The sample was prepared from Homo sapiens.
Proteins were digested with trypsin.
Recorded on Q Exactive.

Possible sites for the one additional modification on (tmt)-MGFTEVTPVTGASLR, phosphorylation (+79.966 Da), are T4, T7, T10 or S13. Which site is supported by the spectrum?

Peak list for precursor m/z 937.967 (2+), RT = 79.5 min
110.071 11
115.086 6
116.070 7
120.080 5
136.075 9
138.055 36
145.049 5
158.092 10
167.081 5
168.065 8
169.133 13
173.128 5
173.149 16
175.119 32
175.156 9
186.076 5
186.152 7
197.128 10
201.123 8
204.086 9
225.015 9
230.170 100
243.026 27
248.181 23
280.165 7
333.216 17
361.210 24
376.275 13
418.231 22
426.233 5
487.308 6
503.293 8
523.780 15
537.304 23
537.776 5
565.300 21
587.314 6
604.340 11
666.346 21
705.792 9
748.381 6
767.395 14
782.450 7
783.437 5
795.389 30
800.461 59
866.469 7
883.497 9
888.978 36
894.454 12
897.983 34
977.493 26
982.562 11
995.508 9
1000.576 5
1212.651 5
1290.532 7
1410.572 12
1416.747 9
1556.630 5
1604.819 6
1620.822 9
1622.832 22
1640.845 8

The evidence from b4 at 666.346, b5 at 795.389 and b6 at 894.454 fits T7 and not T4. y6 at 604.340 and y8 at 800.461: consistent with T7, not with T10. y5 at 503.293, y6 at 604.340 and y8 at 800.461 can be matched with the modification on T7, but not with it on S13. (tmt)-MGFTEVT(ph)PVTGASLR, modified at T7.

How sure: 99%
Fragment assignments: {"175.119": "y1", "503.293": "y5", "604.340": "y6", "800.461": "y8", "361.210": "b1", "418.231": "b2", "565.300": "b3", "666.346": "b4", "795.389": "b5", "894.454": "b6", "158.092": "y1-NH3", "587.314": "y6-NH3", "782.450": "y8-H2O", "783.437": "y8-NH3", "883.497": "y9-H3PO4", "982.562": "y10-H3PO4", "1212.651": "y12-H3PO4", "1416.747": "y14-H3PO4", "977.493": "b7-H3PO4", "333.216": "a1", "537.304": "a3", "767.395": "a5", "888.978": "precursor-H3PO4++", "169.133": "internal PV-CO", "173.128": "internal VT-CO", "197.128": "internal PV", "201.123": "internal VT", "426.233": "internal PVTGA", "120.080": "Imm-F", "230.170": "cleaved tag"}